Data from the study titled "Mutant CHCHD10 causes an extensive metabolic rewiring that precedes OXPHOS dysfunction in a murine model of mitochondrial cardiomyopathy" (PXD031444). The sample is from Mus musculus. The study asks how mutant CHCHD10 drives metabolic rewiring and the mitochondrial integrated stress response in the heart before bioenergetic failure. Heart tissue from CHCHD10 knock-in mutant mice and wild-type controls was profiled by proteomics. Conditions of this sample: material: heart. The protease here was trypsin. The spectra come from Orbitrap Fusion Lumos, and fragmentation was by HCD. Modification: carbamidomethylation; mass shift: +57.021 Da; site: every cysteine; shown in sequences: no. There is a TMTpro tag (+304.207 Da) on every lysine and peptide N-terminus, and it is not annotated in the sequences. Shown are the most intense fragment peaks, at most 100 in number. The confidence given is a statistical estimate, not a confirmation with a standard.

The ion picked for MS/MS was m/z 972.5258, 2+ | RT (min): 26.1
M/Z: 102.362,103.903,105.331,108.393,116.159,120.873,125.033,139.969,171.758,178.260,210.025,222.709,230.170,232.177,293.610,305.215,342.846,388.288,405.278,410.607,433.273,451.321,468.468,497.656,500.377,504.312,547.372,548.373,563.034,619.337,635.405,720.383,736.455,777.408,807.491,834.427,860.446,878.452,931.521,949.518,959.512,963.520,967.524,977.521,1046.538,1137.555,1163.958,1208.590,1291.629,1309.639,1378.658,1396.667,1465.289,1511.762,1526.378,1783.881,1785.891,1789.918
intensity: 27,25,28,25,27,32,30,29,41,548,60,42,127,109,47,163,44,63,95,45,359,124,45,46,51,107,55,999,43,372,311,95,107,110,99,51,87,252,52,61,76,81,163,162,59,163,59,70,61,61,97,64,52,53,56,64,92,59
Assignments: y1 at 451.32, y2 at 548.37, y3 at 635.41, y4 at 736.46, y5 at 807.49, y6 at 967.52, y12 at 1511.76, b1 at 433.27, b2 at 504.31, b3 at 619.34, b4 at 720.38, b5 at 777.41, b6 at 878.45, b7 at 977.52, b8 at 1137.56, b9 at 1208.59, b10 at 1309.64, b11 at 1396.67, y6-H2O at 949.52, b6-H2O at 860.45, b7-H2O at 959.51, b10-H2O at 1291.63, b11-H2O at 1378.66, a1 at 405.28, prec-H2O^2+ at 963.52, tag ion at 305.22
Top hit: QADTGTVCATSPK
Confidence: 0.99
Elemental formula: C69[13C]14H140N18[15N]4O28S
Calculated monoisotopic mass: 1943.0279 Da
Mass error: +4.7 ppm
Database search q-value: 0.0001
Protein: Obscurin (Obscn, A2AAJ9)
Residues: 3053-3065
Organism: Mus musculus
Precursor neutral mass: 1943.037 Da
Order not shown by the fragments: none